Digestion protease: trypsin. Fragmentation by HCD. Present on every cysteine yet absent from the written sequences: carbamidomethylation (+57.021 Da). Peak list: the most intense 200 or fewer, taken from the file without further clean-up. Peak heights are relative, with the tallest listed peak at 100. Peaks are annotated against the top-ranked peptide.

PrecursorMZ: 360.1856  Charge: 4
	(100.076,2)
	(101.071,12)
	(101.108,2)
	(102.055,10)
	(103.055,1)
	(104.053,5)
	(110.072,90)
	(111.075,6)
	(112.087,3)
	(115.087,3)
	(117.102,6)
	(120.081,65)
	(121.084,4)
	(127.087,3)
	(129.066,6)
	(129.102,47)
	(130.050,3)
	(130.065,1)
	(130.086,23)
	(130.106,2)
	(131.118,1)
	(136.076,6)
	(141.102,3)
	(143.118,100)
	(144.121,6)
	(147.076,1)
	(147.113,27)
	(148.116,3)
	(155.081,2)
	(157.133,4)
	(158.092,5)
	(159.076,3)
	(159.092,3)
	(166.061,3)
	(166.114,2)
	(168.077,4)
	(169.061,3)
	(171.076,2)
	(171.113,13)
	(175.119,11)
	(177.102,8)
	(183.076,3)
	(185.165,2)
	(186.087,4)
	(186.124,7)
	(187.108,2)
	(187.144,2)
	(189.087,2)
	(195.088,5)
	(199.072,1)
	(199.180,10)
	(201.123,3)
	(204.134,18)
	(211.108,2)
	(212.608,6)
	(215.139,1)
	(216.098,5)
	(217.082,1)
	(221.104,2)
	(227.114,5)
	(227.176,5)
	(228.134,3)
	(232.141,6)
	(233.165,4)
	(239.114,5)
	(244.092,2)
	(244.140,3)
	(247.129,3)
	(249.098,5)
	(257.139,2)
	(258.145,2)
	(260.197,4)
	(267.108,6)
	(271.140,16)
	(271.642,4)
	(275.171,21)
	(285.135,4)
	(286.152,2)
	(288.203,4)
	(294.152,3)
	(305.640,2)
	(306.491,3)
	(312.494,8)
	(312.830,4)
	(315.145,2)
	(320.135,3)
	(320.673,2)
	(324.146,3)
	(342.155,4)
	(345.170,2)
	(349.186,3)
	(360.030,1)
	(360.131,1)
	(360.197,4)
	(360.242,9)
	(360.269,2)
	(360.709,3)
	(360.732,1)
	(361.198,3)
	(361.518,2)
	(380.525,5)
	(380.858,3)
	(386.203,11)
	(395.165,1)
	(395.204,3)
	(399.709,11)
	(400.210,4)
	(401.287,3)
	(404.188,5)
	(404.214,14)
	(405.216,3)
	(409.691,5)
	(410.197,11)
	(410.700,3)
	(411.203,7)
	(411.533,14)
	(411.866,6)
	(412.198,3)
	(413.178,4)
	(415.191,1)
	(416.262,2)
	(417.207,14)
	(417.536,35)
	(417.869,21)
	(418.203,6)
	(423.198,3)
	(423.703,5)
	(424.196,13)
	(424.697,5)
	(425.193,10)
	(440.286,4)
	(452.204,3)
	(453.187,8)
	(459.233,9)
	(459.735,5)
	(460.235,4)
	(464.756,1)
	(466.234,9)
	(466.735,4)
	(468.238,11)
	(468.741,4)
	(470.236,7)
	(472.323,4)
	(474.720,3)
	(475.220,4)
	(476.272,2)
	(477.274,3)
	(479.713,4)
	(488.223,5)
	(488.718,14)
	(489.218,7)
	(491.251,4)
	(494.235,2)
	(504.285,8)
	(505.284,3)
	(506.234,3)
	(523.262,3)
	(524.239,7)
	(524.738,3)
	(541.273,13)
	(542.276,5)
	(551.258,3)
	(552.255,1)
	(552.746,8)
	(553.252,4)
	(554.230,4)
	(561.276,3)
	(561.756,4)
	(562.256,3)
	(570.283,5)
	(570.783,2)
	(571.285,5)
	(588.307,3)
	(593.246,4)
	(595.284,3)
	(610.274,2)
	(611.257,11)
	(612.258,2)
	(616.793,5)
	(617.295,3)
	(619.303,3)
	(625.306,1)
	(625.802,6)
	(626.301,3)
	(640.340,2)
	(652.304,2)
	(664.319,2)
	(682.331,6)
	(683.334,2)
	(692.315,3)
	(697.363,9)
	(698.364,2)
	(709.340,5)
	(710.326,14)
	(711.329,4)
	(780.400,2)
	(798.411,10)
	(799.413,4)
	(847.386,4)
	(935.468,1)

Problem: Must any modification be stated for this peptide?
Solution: Yes, namely deamidation on Q11.

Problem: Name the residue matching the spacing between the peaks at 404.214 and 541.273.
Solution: Spacing 137.059 -> histidine (H), residue mass 137.059.

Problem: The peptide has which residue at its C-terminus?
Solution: Lysine, i.e. K.

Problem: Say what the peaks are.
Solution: y(1) (147.113), y(2) (204.134), y(3) (275.171), y(4) (404.214), y(5) (541.273), y(5)^2+ (271.140), y(6) (640.340), y(6)^2+ (320.673), y(7) (697.363), y(7)^2+ (349.186), y(8) (798.411), y(8)^2+ (399.709), y(9) (935.468), y(9)^2+ (468.238), y(9)^3+ (312.494), y(11)^2+ (570.283), y(11)^3+ (380.525), b(2) (171.113), y(1)-H2O (129.102), y(1)-NH3 (130.086), y(2)-H2O (186.124), y(2)-NH3 (187.108), y(4)-H2O (386.203), y(8)-H2O (780.400), y(9)-H2O^2+ (459.233), y(11)-H2O^2+ (561.276), y(12)-H2O^2+ (625.306), y(12)-NH3^2+ (625.802), a(2) (143.118), internal AG (129.066), internal QG-CO (158.092), internal TG (159.076), internal QG (186.087), internal HT-H2O (221.104), internal VQ (228.134), internal HT (239.114), internal FH-CO (257.139), internal TGV (258.145), internal HQ(+0.98) (267.108), internal FH (285.135), internal GFH (342.155), internal HQ(+0.98)AG (395.165), internal HTGV (395.204), internal GVHQ(+0.98) (423.198), imm. Q (101.071), imm. K (101.108), imm. H (110.072), imm. F (120.081), imm. H isotope (111.075), imm. F isotope (121.084), a(2) isotope (144.121), y(1) isotope (148.116), y(5)^2+ isotope (271.642), y(9)^3+ isotope (312.830), y(11)^3+ isotope (380.858), y(8)^2+ isotope (400.210), y(4) isotope (405.216), y(9)-H2O^2+ isotope (459.735), y(9)-H2O^2+ 2nd isotope (460.235), y(9)^2+ isotope (468.741), y(5) isotope (542.276), y(11)^2+ isotope (570.783), y(12)-NH3^2+ isotope (626.301), y(7) isotope (698.364), y(8) isotope (799.413)

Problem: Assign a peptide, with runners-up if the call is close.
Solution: AVQGFHTGVHQ(+0.98)AGK
Confidence in the match: secure
Also possible: nothing close

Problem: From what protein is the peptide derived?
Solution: Suprabasin (SBSN, Q6UWP8), residues 476 to 489.

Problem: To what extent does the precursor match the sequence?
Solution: That is an error of -1.9 ppm, since the calculated m/z is 360.1863.

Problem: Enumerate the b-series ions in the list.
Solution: b2.

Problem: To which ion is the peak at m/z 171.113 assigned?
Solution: m/z 171.113 = b(2); the first 2 residues (AV), charge 1+.